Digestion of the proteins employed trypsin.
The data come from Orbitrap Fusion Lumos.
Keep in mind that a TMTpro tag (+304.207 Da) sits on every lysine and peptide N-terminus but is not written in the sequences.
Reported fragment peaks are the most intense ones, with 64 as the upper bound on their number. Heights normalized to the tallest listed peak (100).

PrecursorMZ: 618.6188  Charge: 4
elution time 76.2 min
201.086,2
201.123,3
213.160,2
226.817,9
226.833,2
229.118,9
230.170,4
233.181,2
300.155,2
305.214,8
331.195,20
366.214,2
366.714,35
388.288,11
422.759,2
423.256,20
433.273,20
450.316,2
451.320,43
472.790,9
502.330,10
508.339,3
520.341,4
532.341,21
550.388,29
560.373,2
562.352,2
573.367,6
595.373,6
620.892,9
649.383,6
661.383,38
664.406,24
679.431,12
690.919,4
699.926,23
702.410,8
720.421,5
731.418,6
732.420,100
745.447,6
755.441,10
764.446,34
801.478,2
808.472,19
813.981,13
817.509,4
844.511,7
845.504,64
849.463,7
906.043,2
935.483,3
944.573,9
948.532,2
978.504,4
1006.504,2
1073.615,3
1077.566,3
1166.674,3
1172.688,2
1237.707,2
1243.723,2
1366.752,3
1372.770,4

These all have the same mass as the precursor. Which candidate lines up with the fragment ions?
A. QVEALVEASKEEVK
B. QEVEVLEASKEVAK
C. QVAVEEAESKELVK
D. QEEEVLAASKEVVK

A, peptide QVEALVEASKEEVK.

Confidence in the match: 99%
Peak assignments:
| m/z | ion |
|---|---|
| 201.09 | int. EA |
| 201.12 | int. VE-CO |
| 213.16 | int. LV |
| 229.12 | int. VE |
| 300.16 | int. VEA |
| 305.21 | cleaved tag |
| 433.27 | b1+ |
| 451.32 | y1+ |
| 502.33 | int. SK-H2O |
| 520.34 | int. SK |
| 532.34 | b2+ |
| 550.39 | y2+ |
| 562.35 | int. KE |
| 620.89 | y5++ |
| 649.38 | int. SKE |
| 661.38 | b3+ |
| 664.41 | y6++ |
| 679.43 | y3+ |
| 690.92 | y7-H2O++ |
| 699.93 | y7++ |
| 720.42 | int. EASK |
| 732.42 | b4+ |
| 755.44 | y8-H2O++ |
| 764.45 | y8++ |
| 808.47 | y4+ |
| 813.98 | y9++ |
| 817.51 | a5+ |
| 845.50 | b5+ |
| 906.04 | y11++ |
| 944.57 | b6+ |
| 1073.62 | b7+ |